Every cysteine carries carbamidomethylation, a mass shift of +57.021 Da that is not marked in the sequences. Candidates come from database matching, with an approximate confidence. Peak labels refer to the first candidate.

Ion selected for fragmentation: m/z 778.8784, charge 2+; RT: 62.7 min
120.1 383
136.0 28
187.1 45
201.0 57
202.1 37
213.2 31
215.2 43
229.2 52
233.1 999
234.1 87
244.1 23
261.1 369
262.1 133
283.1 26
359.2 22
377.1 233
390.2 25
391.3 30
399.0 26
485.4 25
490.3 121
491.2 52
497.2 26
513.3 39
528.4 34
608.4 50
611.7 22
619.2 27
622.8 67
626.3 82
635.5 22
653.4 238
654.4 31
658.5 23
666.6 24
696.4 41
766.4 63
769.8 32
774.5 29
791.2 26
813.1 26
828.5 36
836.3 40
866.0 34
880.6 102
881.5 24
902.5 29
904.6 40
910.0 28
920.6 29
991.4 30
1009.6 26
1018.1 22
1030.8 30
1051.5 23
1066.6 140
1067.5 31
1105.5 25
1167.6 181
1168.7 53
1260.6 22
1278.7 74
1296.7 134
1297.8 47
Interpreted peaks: 377.1 [y3 +DDK], 490.3 [y4 +I], 653.4 [y5 +Y], 766.4 [y6 +L], 880.6 [y7 +N], 1009.6 [y8 +E], 1066.6 [y9 +G], 1167.6 [y10 +T], 1296.7 [y11 +E], 261.1 [b2 +FL], 390.2 [b3 +E], 791.2 [b7], 904.6 [b8 +L], 359.2 [y3-H2O], 635.5 [y5-H2O], 991.4 [y8-H2O], 774.5 [b7-NH3], 233.1 [a2], 136.0 [immonium Y], 654.4 [y5 13C], 881.5 [y7 13C], 1168.7 [y10 13C], 1297.8 [y11 13C]
Candidates, best first:
  FLETGENLYIDDK | 0.99
Elemental formula: C70H105N15O25 | Theoretical neutral mass: 1555.7406 Da | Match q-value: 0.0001 | Observed mass: 1555.742 Da

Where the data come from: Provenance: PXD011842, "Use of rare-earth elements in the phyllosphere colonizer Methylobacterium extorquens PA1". Taxonomy: Methylorubrum extorquens PA1. Protease used: trypsin. Fragmentation by HCD; spectra measured on Orbitrap Fusion. Fragment m/z values are accurate only to about 0.5.